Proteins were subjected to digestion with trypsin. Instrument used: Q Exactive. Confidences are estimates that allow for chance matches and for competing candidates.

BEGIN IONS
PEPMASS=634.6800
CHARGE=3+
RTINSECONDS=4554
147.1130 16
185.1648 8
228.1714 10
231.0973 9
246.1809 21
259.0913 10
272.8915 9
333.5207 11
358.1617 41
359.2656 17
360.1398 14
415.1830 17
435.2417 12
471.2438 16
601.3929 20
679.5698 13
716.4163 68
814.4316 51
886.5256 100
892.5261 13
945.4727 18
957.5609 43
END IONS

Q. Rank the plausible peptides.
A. VKNLTEEMAGLDEIIVK
ID confidence: very strong

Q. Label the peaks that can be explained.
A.
* 147.1130 = y1
* 228.1714 = b2
* 231.0973 = TE internal
* 246.1809 = y2
* 259.0913 = EE internal
* 358.1617 = LDE internal
* 359.2656 = y3
* 360.1398 = TEE internal
* 415.1830 = GLDE internal
* 471.2438 = LDEI internal
* 601.3929 = y5
* 716.4163 = y6
* 814.4316 = b7
* 886.5256 = y8
* 945.4727 = b8
* 957.5609 = y9

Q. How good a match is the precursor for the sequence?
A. The error is +0.1 ppm relative to the theoretical m/z of 634.6799.

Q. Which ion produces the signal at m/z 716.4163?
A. m/z 716.4163 = y6; the last 6 residues (DEIIVK), charge 1+.

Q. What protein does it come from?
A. Myosin-7 (Myh7, Q91Z83), residues 975 to 991.